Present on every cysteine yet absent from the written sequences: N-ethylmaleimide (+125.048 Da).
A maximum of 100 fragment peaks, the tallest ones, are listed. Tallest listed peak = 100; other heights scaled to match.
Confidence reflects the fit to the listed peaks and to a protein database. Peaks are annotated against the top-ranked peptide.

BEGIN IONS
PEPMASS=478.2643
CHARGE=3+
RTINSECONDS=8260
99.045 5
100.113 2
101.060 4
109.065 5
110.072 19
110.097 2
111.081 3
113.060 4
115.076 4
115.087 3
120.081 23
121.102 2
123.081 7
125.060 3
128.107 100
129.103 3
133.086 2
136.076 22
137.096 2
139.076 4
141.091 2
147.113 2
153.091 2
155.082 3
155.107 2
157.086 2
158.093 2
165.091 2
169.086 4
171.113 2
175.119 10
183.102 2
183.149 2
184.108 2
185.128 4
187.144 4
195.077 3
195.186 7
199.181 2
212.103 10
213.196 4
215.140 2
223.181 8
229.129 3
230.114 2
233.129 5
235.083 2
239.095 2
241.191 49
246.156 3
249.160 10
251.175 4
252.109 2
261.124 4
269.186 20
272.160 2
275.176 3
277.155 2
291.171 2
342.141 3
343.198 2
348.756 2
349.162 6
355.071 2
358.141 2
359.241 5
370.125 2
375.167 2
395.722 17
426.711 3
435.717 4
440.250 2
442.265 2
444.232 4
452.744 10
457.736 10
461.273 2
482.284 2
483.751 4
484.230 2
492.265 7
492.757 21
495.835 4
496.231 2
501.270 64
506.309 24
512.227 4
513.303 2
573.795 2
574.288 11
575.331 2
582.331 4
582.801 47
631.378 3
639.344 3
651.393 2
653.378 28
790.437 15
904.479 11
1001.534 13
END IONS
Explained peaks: 175.119 y1, 246.156 y2, 359.241 y3, 506.309 y4, 653.378 y5, 790.437 y6, 395.722 y6 2+, 904.479 y7, 452.744 y7 2+, 1001.534 y8, 501.270 y8 2+, 582.801 y9 2+, 639.344 y10 2+, 269.186 b2, 158.093 y1-NH3, 229.129 y2-NH3, 444.232 y7-NH3 2+, 492.757 y8-NH3 2+, 574.288 y9-NH3 2+, 251.175 b2-H2O, 128.107 a1, 241.191 a2, 184.108 int(PN-CO), 185.128 int(LA), 212.103 int(PN), 233.129 int(YP-CO), 249.160 int(LY-CO), 252.109 int(NH), 261.124 int(YP), 277.155 int(LY), 349.162 int(PNH), 375.167 int(YPN), 496.231 int(PNHF), 512.227 int(YPNH), 110.072 H immonium, 120.081 F immonium, 136.076 Y immonium
Top candidate: (ac)-LLYPNHFFLAR (75%)

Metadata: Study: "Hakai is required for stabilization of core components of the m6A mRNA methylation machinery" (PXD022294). Organism(s): Drosophila melanogaster. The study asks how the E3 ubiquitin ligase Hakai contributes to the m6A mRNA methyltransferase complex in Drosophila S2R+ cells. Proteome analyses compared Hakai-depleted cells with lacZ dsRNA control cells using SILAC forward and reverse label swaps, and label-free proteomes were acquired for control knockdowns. Recorded for this sample: strain: S2R+; material: cells; silac mix: Hakai knockdown (heavy) vs lacZ control knockdown (light), forward. Proteins were digested with trypsin. The instrument was Q Exactive Plus, and the fragmentation method was HCD.